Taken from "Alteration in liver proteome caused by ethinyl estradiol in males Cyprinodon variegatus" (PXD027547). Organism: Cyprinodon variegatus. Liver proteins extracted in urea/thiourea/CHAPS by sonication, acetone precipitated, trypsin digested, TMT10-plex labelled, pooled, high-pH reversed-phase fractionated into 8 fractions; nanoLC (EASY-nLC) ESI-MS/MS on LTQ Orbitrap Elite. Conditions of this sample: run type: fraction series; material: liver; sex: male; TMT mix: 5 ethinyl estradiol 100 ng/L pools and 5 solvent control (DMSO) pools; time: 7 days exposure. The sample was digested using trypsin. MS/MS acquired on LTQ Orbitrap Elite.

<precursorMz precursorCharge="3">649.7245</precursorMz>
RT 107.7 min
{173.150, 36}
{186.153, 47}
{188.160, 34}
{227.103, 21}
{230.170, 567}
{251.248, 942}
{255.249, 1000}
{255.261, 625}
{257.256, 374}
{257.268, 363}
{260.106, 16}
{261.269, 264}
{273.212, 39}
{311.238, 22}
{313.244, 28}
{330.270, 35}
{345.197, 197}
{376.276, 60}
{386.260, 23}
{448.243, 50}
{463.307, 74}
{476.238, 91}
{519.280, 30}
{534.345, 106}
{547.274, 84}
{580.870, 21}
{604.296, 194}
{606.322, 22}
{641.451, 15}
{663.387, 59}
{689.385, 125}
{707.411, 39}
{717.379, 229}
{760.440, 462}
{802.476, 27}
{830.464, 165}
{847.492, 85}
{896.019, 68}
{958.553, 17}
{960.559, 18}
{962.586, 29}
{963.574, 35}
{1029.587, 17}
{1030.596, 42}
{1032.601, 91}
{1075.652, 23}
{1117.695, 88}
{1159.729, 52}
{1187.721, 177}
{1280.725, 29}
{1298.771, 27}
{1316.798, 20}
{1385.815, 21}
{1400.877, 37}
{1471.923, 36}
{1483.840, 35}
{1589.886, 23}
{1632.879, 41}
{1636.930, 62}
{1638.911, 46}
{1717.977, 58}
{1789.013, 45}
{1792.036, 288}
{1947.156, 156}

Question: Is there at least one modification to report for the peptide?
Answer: Yes, it bears a TMT 6/10/11-plex tag on the N-terminus, a TMT 6/10/11-plex tag on K7 and a TMT 6/10/11-plex tag on K12.

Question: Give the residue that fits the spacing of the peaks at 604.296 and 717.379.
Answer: The residue mass of leucine or isoleucine (L/I) is 113.084, which matches the gap of 113.083.

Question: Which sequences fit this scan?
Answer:
  [+229.1629]-DMAGLLK[+229.1629]PEASK[+229.1629], probability 99%

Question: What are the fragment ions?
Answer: cleaved tag 230.17, y5 760.44, b5 717.38, b1 345.20, b4 604.30, b7 1187.72, b6 830.46, parent 1947.16, a5 689.39, y3 534.35, b2 476.24, y6 1117.70, b3 547.27, y2 463.31, y1 376.28, y4 663.39, a7 1159.73, a2 448.24, b9²⁺ 707.41, y9 1400.88, y10 1471.92, a3 519.28, internal MAG 260.11, internal GLLK[+229.1629] 641.45